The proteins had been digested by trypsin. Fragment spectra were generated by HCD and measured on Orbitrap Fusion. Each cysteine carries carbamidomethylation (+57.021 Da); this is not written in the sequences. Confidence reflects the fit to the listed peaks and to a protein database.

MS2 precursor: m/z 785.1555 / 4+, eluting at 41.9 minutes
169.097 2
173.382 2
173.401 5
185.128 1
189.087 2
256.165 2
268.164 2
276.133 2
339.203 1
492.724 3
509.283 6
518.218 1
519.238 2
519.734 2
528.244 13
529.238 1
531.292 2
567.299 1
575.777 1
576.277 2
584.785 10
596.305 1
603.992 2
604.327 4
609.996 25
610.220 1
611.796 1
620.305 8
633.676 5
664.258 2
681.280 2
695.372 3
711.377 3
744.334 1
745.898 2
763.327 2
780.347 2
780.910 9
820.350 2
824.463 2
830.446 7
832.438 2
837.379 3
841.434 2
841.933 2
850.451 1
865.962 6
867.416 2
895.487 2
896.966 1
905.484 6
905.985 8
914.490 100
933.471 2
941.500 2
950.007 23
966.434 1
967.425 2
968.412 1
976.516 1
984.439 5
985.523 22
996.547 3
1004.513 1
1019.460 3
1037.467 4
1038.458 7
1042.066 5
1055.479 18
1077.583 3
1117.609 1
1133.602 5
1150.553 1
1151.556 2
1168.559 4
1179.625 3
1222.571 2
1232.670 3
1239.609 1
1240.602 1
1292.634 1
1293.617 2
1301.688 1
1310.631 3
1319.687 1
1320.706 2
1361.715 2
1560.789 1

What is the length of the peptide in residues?
Its length is 30 residues.

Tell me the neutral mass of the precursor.
3136.593 Da, from (m/z − 1.00728) × 4.

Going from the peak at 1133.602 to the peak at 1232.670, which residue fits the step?
The separation is 99.068, consistent with valine (V) at residue mass 99.068.

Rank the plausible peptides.
STTNNYVGFALAAPAVAQEVHTALTTPQHK
Assignment confidence: confident, 99%

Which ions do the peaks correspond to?
- 169.097: internal AP
- 185.128: internal AL
- 189.087: b2+
- 256.165: internal ALA
- 268.164: internal PAV
- 276.133: internal GFA
- 339.203: internal APAV
- 509.283: y4+
- 518.218: b5+
- 567.299: y10++
- 596.305: internal PAVAQE
- 609.996: y17+++
- 633.676: y18+++
- 664.258: b6-NH3+
- 681.280: b6+
- 711.377: y6+
- 763.327: b7-NH3+
- 780.347: b7+
- 780.910: y14++
- 820.350: b8-NH3+
- 824.463: y7+
- 830.446: y15++
- 837.379: b8+
- 865.962: y16++
- 895.487: y8+
- 905.484: y17-H2O++
- 905.985: y17-NH3++
- 914.490: y17++
- 941.500: y18-NH3++
- 950.007: y18++
- 966.434: b9-H2O+
- 967.425: b9-NH3+
- 976.516: y19-H2O++
- 984.439: b9+
- 985.523: y19++
- 996.547: y9+
- 1037.467: b10-H2O+
- 1038.458: b10-NH3+
- 1042.066: y20++
- 1055.479: b10+
- 1077.583: y21++
- 1133.602: y10+
- 1150.553: b11-H2O+
- 1168.559: b11+
- 1179.625: y23++
- 1222.571: b12-NH3+
- 1232.670: y11+
- 1239.609: b12+
- 1240.602: b12+ isotope
- 1292.634: b13-H2O+
- 1293.617: b13-NH3+
- 1301.688: y25-H2O++
- 1310.631: b13+
- 1361.715: y12+
- 1560.789: y14+

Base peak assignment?
Ion y17++ is the peak at m/z 914.490: the last 17 residues (PAVAQEVHTALTTPQHK), charge 2+.

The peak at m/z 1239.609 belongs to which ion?
That peak, m/z 1239.609, is b12+: the first 12 residues (STTNNYVGFALA), charge 1+.

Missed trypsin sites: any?
The peptide contains none.